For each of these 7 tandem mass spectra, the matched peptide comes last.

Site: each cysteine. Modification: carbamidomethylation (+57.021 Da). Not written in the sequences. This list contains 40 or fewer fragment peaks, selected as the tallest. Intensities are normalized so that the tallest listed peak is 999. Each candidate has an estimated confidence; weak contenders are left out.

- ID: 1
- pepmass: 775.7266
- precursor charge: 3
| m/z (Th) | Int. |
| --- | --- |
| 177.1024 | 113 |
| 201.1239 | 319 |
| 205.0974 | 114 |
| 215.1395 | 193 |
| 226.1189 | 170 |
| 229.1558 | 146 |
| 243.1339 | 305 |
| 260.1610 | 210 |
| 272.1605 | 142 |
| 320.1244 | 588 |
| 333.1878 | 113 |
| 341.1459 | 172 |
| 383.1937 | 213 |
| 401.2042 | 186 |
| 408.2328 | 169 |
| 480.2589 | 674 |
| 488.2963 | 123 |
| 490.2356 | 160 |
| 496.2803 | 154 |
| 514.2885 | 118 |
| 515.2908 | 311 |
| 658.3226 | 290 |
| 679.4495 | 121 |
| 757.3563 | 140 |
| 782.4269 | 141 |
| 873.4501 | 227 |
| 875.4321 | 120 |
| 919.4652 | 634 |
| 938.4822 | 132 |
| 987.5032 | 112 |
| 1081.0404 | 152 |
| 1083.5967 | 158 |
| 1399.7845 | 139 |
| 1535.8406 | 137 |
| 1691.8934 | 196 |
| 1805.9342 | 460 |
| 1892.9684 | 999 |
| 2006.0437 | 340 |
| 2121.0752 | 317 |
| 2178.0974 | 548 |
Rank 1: FGDLSNEYPRKVPQVDGTRF, 0.90
Modified residues: none
Molecular formula: C104H157N29O32
Backbone bonds with an ion: 9 of 19
Species: Caenorhabditis elegans
Peaks accounted for:
1892.9684: y16
480.2589: y4
919.4652: y8
320.1244: b3
2178.0974: y19
1805.9342: y15
2006.0437: y17
201.1239: int. LS
2121.0752: y18
1691.8934: y14
226.1189: int. PQ
1081.0404: y19-NH3++
1399.7845: y12
205.0974: b2
177.1024: a2

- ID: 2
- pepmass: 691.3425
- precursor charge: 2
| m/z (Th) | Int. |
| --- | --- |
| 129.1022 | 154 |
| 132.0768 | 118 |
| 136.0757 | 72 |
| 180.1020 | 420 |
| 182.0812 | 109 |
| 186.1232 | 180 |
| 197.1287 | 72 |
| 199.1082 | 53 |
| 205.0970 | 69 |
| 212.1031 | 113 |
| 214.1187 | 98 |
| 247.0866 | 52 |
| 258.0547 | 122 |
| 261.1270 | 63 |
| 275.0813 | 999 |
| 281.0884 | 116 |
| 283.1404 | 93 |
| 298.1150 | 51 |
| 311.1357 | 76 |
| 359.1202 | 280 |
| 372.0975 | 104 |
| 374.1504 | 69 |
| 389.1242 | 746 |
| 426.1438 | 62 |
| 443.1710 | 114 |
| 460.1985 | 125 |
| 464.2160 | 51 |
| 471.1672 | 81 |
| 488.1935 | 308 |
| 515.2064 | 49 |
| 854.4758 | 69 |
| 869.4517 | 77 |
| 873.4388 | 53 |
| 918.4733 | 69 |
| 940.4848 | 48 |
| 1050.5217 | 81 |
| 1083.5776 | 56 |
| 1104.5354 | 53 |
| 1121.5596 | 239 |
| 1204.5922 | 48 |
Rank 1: IM(ox)ATERLSPNAY, 0.90
Modified residues: oxidation on M2
Molecular formula: C59H96N16O20S
Backbone bonds with an ion: 4 of 11
Species: Caenorhabditis elegans
Peaks accounted for:
1121.5596: y10
182.0812: y1
1050.5217: y9
136.0757: imm. Y
197.1287: b2-CH4SO
918.4733: b8
854.4758: b8-CH4SO
261.1270: b2
1104.5354: y10-NH3
464.2160: y4
1204.5922: y11-CH4SO

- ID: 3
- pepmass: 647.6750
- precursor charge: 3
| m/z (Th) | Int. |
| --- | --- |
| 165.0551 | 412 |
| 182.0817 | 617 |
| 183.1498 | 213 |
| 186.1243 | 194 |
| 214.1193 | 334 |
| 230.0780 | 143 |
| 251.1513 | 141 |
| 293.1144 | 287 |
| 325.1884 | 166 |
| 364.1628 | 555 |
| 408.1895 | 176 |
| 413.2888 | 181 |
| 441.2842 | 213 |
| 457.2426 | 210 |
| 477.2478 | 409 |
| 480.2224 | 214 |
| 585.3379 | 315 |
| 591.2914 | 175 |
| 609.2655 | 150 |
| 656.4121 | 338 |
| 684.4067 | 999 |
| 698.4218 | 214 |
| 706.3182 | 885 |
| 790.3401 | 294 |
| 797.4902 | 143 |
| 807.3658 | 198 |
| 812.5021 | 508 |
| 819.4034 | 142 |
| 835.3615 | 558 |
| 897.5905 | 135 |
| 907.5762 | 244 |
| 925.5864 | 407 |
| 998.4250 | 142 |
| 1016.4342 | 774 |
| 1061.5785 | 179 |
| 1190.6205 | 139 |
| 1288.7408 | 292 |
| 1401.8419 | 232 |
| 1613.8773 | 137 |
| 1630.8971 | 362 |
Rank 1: KVNVSGVKIPEHINDEY, 0.99
Modified residues: none
Molecular formula: C86H137N23O28
Backbone bonds with an ion: 9 of 16
Species: Caenorhabditis elegans
Peaks accounted for:
684.4067: b7
706.3182: int. PEHIND
1016.4342: y8
182.0817: y1
364.1628: int. PEH
812.5021: b8
477.2478: int. IPEH
925.5864: b9
1630.8971: b15
656.4121: a7
214.1193: int. VN
585.3379: b6
790.3401: y6
1288.7408: b12
293.1144: y2-H2O
907.5762: b9-H2O
480.2224: int. HIND
441.2842: b4
186.1243: int. VN-CO
413.2888: a4
591.2914: int. PEHIN
325.1884: b3-NH3
230.0780: int. ND
998.4250: y8-H2O
251.1513: int. HI
1613.8773: b15-NH3
897.5905: a9

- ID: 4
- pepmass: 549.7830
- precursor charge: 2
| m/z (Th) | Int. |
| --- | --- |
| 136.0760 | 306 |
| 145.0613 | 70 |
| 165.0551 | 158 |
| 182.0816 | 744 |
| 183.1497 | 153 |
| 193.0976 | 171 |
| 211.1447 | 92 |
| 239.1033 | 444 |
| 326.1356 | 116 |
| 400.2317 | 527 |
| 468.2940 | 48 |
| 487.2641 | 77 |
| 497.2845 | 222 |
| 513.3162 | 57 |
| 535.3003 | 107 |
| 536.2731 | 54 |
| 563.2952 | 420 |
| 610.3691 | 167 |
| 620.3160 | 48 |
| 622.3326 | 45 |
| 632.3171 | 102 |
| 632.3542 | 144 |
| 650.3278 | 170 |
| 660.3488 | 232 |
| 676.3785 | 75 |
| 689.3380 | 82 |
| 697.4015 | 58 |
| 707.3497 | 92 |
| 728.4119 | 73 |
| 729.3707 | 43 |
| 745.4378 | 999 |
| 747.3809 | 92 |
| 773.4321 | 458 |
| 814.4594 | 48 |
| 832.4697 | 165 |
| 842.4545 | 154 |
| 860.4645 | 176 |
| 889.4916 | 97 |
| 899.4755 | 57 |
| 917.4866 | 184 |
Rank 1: RKDYPLSGY, 0.99
Modified residues: none
Molecular formula: C50H75N13O15
Backbone bonds with an ion: 6 of 8
Species: Caenorhabditis elegans
Peaks accounted for:
745.4378: a6
182.0816: y1
400.2317: b3
773.4321: b6
239.1033: y2
563.2952: b4
136.0760: imm. Y
660.3488: b5
917.4866: b8
860.4645: b7
832.4697: a7
842.4545: b7-H2O
183.1497: int. PL-CO
632.3542: a5
326.1356: y3
535.3003: a4
889.4916: a8
211.1447: int. PL
145.0613: int. SG
899.4755: b8-H2O
536.2731: y5

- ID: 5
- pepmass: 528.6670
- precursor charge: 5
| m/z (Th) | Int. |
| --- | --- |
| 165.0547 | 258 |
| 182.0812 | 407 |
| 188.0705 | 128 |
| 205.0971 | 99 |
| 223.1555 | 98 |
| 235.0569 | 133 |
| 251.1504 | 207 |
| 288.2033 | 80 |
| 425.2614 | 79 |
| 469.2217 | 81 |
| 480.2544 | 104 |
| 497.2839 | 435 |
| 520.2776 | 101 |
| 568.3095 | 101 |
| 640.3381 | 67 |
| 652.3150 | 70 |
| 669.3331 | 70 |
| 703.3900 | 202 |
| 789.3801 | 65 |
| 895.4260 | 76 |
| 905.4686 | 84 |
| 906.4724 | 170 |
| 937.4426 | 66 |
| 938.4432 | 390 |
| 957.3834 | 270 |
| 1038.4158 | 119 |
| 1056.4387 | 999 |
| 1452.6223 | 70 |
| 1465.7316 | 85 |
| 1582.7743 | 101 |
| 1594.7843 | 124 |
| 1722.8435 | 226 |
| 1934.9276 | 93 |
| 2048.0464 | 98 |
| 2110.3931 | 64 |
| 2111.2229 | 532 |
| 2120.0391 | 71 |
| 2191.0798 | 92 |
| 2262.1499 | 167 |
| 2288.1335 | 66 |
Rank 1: KQHEEKDQKNTVEQPDKGAVPAY, 0.90
Modified residues: none
Molecular formula: C113H179N33O40
Backbone bonds with an ion: 8 of 22
Species: Caenorhabditis elegans
Peaks accounted for:
182.0812: y1
1722.8435: b14
1594.7843: b13
568.3095: int. PDKGAV
520.2776: y5
1934.9276: b16
2191.0798: b19
1465.7316: b12
895.4260: b7
2120.0391: b18
789.3801: b13-NH3++

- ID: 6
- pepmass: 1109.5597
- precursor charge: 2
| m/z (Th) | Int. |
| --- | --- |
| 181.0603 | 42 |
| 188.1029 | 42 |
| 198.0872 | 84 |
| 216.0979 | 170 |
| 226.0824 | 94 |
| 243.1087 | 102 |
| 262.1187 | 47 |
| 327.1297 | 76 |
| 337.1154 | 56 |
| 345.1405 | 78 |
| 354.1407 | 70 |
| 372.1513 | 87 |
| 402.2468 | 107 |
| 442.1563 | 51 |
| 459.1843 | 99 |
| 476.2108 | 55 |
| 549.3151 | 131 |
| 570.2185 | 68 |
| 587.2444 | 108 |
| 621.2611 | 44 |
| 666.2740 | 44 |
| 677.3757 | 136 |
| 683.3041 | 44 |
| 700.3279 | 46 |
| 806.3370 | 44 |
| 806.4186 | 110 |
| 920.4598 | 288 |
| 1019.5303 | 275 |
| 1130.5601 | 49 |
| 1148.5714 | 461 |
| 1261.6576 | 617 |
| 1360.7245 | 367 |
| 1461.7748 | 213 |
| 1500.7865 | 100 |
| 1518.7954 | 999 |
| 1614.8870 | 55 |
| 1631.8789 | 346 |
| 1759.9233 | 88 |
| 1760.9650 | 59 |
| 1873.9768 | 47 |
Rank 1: NTENQLGTVIEVNEQFGRGL, 0.99
Modified residues: none
Molecular formula: C94H152N28O34
Backbone bonds with an ion: 15 of 19
Species: Caenorhabditis elegans
Peaks accounted for:
1518.7954: y14
1261.6576: y11
1148.5714: y10
1360.7245: y12
1631.8789: y15
920.4598: y8
1019.5303: y9
1461.7748: y13
216.0979: b2
677.3757: y6
549.3151: y5
806.4186: y7
587.2444: b5
402.2468: y4
243.1087: int. NQ
1500.7865: y14-H2O
459.1843: b4
1759.9233: y16
372.1513: int. ENQ
198.0872: b2-H2O
345.1405: b3
327.1297: b3-H2O
354.1407: int. ENQ-H2O
570.2185: b5-NH3
442.1563: b4-NH3
1130.5601: y10-H2O
1873.9768: y17
700.3279: b6
683.3041: b6-NH3
188.1029: a2

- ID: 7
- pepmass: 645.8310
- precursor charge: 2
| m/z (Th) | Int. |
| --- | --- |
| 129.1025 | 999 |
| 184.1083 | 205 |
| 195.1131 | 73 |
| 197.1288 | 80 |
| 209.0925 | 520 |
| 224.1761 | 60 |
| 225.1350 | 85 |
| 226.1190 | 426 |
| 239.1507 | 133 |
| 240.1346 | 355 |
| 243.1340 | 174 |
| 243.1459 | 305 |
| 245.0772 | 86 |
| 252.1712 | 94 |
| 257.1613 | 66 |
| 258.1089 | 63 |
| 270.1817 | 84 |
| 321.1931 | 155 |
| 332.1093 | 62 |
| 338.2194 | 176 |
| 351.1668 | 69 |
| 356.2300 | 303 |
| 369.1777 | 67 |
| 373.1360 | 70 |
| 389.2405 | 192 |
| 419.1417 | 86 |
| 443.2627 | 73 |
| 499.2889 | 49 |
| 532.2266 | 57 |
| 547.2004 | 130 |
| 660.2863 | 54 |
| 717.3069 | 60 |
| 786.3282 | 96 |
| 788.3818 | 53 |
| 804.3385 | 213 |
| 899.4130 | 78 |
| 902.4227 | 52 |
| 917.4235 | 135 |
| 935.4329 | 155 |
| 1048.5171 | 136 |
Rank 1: NKLSSDEQKEL, 0.90
Modified residues: none
Molecular formula: C53H91N15O22
Backbone bonds with an ion: 4 of 10
Species: Caenorhabditis elegans
Peaks accounted for:
226.1190: b2-NH3
243.1459: b2
356.2300: b3
389.2405: y3
338.2194: b3-H2O
243.1340: y2-H2O
935.4329: y8
1048.5171: y9
917.4235: y8-H2O
419.1417: int. SSDE
225.1350: b2-H2O
443.2627: b4
373.1360: int. DEQ
332.1093: int. SDE
902.4227: b8
499.2889: y4-H2O

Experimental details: Taxon: Caenorhabditis elegans. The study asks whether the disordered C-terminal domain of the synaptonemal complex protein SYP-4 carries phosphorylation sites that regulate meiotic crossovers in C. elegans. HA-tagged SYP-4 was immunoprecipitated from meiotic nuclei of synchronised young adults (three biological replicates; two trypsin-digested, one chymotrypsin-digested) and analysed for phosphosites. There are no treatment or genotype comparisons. Meiotic nuclei isolated from young adults; anti-HA immunoprecipitation of SYP-4::HA, SDS-PAGE, in-gel trypsin or chymotrypsin digestion; nanoLC C18 (HSS T3) coupled to Orbitrap Fusion Lumos, positive mode, data-dependent MS/MS; Mascot search with phospho (STY). Digestion of the proteins employed chymotrypsin.